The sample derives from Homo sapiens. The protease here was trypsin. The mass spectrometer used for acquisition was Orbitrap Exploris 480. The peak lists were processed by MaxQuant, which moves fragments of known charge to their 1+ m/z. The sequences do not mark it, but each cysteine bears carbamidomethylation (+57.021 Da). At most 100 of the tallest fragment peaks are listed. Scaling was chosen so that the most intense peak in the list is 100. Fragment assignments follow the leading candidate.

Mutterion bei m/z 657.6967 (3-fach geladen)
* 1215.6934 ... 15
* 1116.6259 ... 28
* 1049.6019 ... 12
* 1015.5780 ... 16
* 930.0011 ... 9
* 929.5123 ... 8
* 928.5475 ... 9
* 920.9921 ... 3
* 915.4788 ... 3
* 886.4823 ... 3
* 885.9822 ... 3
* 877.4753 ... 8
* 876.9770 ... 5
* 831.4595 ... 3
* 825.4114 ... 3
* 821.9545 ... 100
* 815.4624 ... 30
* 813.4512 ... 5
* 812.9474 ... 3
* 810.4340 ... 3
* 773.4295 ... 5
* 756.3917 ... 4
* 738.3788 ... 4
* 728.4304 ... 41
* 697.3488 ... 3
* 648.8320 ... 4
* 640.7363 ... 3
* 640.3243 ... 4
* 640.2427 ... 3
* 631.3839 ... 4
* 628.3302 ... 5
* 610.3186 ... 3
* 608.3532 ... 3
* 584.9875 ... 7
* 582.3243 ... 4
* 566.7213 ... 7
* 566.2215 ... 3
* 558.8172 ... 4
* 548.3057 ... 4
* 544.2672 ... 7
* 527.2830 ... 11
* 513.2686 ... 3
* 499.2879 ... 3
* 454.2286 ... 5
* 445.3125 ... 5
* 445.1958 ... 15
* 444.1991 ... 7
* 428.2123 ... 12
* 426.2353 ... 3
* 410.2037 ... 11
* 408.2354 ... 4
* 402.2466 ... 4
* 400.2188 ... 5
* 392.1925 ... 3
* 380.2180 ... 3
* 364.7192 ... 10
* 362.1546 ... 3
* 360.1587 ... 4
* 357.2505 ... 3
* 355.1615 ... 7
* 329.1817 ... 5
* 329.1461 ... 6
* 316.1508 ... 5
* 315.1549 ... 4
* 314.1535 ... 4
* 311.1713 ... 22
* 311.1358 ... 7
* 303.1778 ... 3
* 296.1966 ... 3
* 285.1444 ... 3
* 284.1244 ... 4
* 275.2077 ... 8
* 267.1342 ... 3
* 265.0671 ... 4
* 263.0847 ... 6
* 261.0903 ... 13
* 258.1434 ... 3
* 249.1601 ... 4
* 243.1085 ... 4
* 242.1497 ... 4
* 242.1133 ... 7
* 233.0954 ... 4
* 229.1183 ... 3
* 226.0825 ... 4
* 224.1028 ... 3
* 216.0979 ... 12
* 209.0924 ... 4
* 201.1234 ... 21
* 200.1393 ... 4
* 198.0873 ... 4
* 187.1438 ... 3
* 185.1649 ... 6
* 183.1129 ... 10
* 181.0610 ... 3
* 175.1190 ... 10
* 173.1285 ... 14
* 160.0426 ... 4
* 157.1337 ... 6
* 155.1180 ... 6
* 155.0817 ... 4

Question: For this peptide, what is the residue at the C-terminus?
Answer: The residue is lysine (K).

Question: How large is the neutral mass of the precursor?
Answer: Subtract 1.00728 from the m/z and multiply the result by 3: 1970.068 Da.

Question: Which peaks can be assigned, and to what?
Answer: 275.2077 y2+ +KK, 445.3125 y4+ +AV, 631.3839 y6+ +GE, 728.4304 y7+ +P, 364.7192 y7++, 815.4624 y8+ +S, 408.2354 y8++, 928.5475 y9+ +L, 1015.5780 y10+ +S, 1116.6259 y11+ +T, 558.8172 y11++, 1215.6934 y12+ +V, 608.3532 y12++, 773.4295 y16++, 821.9545 y17++ +P, 548.3057 y17+++, 885.9822 y18++ +Q, 201.1234 b2+ +IS, 329.1817 b3+ +Q, 426.2353 b4+ +P, 756.3917 b8+, 357.2505 y3-NH3+, 499.2879 y10-H2O++, 812.9474 y17-H2O++, 876.9770 y18-H2O++, 877.4753 y18-NH3++, 920.9921 y19-NH3++, 183.1129 b2-H2O+, 311.1713 b3-H2O+, 738.3788 b8-H2O+, 173.1285 a2+, 155.0817 internal PG, 198.0873 internal SQ-H2O, 216.0979 internal SQ, 224.1028 internal PGS-H2O, 242.1133 internal PGS, 284.1244 internal PGE, 329.1461 internal PGSS, 355.1615 internal PGEA, 428.2123 internal PGSSV, 454.2286 internal PGEAV, 527.2830 internal PGSSVV, 582.3243 internal PGEAVK, 813.4512 y17-H2O++ iso1, 886.4823 y18++ iso1

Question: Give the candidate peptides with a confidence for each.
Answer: ISQPGSSVVTSLSPGEAVKK (99%)